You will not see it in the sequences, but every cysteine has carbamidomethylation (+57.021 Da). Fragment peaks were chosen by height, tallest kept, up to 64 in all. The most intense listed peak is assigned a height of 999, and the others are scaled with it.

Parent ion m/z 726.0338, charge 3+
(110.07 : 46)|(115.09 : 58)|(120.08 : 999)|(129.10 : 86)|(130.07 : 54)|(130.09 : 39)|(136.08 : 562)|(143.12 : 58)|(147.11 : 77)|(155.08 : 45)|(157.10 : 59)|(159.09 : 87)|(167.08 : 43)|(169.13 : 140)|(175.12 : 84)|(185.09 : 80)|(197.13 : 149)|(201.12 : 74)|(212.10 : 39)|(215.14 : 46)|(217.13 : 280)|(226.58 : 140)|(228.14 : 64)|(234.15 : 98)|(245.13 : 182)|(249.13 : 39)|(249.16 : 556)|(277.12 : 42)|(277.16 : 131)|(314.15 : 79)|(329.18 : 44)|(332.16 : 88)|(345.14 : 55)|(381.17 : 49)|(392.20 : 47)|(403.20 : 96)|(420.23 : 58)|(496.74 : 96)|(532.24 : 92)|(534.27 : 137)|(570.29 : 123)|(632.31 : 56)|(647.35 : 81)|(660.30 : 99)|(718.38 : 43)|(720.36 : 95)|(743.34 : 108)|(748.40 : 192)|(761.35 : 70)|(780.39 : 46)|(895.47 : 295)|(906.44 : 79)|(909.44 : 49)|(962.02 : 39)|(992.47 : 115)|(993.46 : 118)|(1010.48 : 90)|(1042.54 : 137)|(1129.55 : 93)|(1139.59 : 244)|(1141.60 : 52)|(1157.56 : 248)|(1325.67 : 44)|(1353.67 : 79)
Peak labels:
* 120.08 = imm(F)
* 136.08 = imm(Y)
* 249.16 = a2+
* 895.47 = y7+
* 217.13 = int(PF-CO)
* 1139.59 = y9+
* 748.40 = y6+
* 245.13 = int(PF)
* 197.13 = int(TL-H2O)
* 1042.54 = y8+
* 534.27 = y4+
* 277.16 = b2+
* 570.29 = y9++
* 234.15 = y2+
* 403.20 = y3-NH3+
* 720.36 = precursor-NH3+++
* 532.24 = int(PSFAE)
* 332.16 = int(PSF)
* 159.09 = imm(W)
* 129.10 = y1-H2O+
* 647.35 = y5+
* 185.09 = int(PS)
* 314.15 = int(PSF-H2O)
* 147.11 = y1+
* 228.14 = int(LN)
* 157.10 = int(PS-CO)
* 420.23 = y3+
* 392.20 = int(PFF)
* 215.14 = int(TL)
* 329.18 = int(TLN)
* 167.08 = int(PS-H2O)
* 130.09 = y1-NH3+
Call: LYPSFAEGATPFFTLNWSK
Estimated probability: 0.99
Calculated monoisotopic mass: 2175.0677 Da | Mass error: +5.5 ppm | Matched intensity: 69% | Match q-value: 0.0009 | Observed mass: 2175.080 Da | Peptide ends: one end was not made by the enzyme | Order not fixed by the main ion series: L1-Y2, P3-T10

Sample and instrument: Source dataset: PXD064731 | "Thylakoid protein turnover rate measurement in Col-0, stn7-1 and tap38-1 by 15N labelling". The sample derives from Arabidopsis thaliana. Experimental condition: strain: Col-0; genotype: wild type; treatment: 15N metabolic labelling. Digestion: trypsin. Peptides were fragmented with HCD and the spectra were recorded on Orbitrap Exploris 240.